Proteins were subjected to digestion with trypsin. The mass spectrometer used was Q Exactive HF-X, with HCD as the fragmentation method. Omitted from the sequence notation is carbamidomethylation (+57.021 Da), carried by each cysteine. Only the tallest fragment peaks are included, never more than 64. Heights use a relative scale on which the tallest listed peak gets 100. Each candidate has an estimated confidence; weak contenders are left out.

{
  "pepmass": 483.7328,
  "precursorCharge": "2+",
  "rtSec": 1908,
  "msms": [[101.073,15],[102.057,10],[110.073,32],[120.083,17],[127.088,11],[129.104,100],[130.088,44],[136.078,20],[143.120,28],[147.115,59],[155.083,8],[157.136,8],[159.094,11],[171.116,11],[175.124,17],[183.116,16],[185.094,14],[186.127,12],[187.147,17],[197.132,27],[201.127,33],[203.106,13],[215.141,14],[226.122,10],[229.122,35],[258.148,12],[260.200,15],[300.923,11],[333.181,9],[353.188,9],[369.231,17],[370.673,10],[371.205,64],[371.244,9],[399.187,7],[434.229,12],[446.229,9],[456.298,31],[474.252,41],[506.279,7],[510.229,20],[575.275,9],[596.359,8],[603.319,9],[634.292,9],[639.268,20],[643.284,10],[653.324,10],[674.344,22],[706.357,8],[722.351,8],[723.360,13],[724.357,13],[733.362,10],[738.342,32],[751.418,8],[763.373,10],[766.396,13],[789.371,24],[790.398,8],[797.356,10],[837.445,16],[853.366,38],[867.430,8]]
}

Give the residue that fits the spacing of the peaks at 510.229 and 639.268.
The difference is 129.039, which corresponds to glutamate (E), residue mass 129.043.

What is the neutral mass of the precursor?
965.451 Da, obtained as 2 × (m/z − 1.00728).

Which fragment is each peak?
- 147.115: y(1) +K
- 510.229: y(4) +SM[+15.9949]E
- 639.268: y(5) +E
- 738.342: y(6) +V
- 853.366: y(7) +D
- 229.122: b(2) +ID
- 129.104: y(1)-H2O
- 130.088: y(1)-NH3
- 258.148: y(2)-H2O
- 446.229: y(4)-CH4SO
- 575.275: y(5)-CH4SO
- 674.344: y(6)-CH4SO
- 789.371: y(7)-CH4SO
- 201.127: a(2)
- 102.057: E immonium

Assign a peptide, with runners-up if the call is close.
IDVESM[+15.9949]EK
P(correct): 99%

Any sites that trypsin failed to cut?
The peptide contains none.

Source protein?
Trigger factor (tig, A0AAW9JRS1, Carnobacterium maltaromaticum), residues 93 to 100.

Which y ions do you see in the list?
y1, y4, y5, y6 and y7.